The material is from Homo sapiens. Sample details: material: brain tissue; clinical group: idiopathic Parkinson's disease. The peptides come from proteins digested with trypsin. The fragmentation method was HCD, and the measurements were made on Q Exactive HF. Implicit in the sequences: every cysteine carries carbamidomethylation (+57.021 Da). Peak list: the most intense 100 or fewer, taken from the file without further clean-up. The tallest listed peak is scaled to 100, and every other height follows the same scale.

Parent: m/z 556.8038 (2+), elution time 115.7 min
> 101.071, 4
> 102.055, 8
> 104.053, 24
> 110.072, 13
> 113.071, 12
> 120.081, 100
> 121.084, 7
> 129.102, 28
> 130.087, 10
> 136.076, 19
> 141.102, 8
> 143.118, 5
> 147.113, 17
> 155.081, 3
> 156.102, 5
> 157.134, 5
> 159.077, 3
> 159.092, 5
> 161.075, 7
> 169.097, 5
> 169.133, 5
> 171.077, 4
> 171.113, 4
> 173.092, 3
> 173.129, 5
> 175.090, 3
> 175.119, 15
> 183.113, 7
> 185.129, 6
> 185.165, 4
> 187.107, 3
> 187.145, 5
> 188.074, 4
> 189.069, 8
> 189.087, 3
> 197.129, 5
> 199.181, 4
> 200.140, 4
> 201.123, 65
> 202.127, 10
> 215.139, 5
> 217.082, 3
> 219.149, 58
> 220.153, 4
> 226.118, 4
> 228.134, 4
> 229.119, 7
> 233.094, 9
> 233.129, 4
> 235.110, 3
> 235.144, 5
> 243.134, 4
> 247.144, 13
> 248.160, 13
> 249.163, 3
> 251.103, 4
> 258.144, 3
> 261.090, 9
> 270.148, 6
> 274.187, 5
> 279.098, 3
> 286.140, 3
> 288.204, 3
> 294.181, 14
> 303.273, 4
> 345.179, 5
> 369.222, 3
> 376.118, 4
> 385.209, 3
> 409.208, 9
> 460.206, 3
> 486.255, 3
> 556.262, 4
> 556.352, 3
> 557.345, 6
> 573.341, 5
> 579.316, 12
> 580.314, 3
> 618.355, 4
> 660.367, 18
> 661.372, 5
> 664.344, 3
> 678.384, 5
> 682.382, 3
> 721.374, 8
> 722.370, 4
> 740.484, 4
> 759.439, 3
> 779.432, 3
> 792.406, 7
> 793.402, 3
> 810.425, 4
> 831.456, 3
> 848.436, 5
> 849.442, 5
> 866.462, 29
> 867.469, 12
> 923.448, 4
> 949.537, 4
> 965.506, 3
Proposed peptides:
* FVSTVGIDFK | very strong, 99%
Precursor mass error: +1.5 ppm
Bonds covered: 7 of 9
Precursor neutral mass: 1111.593 Da
Termini: one end was not made by the enzyme
Stretches of unproven order: F1-V2, G6-I7
Annotation:
120.081: imm F
121.084: imm F+i
129.102: y1-H2O
130.087: y1-NH3
147.113: y1
219.149: a2
220.153: a2+i
247.144: b2
258.144: int TVG
286.140: int GID
294.181: y2
345.179: int STVG
385.209: int VGID
409.208: y3
579.316: y5
580.314: y5+i
660.367: y6-H2O
661.372: y6-H2O+i
678.384: y6
779.432: y7
849.442: y8-NH3
866.462: y8
867.469: y8+i